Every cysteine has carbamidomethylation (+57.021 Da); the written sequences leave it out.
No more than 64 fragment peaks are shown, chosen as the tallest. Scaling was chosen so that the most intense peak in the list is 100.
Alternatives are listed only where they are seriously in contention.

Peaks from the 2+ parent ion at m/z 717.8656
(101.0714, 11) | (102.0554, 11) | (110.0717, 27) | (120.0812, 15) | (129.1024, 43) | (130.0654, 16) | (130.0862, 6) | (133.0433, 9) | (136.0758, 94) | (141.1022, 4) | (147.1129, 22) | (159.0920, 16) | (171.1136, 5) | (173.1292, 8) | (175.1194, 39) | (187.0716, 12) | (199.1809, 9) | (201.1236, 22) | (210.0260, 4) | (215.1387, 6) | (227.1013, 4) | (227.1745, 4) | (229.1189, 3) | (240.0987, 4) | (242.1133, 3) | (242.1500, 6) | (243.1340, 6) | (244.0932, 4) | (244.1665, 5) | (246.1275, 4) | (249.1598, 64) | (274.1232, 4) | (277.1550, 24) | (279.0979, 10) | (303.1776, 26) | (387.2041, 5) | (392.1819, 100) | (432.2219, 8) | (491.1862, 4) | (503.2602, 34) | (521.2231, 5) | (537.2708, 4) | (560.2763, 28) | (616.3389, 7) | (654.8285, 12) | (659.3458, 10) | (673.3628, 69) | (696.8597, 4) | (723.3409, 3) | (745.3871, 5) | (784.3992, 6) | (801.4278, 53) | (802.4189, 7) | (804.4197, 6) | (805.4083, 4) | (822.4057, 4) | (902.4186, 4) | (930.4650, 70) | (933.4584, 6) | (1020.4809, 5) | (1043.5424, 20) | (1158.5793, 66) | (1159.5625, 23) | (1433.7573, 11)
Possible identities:
1. IYDIEQGIAEQR, 0.99
Calculated monoisotopic mass: 1433.7151 Da
Mass error: +1.1 ppm
Share of listed intensity explained: 68%
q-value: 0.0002
Measured neutral mass: 1433.717 Da
Fragment assignments: Imm-Q (101.0714), Imm-E (102.0554), Imm-Y (136.0758), GI internal (171.1136), y1 (175.1194), DI-CO internal (201.1236), IE-CO internal (215.1387), DI internal (229.1189), GIA internal (242.1500), IE internal (243.1340), a2 (249.1598), b2 (277.1550), YD internal (279.0979), y2 (303.1776), b3 (392.1819), y3 (432.2219), y4 (503.2602), YDIE internal (521.2231), y5 (616.3389), y6 (673.3628), y7-NH3 (784.3992), y7 (801.4278), y8 (930.4650), y9 (1043.5424), y10 (1158.5793)

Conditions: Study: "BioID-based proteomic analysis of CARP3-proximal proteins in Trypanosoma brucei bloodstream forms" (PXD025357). Derived from Trypanosoma brucei. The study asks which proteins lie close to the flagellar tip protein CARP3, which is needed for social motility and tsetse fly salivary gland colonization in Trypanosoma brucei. Sample conditions: material: cells; time: bloodstream form. Peptides were produced with trypsin as the protease. The experiment used Q Exactive as its mass spectrometer. The peak lists were processed by MaxQuant, which moves fragments of known charge to their 1+ m/z.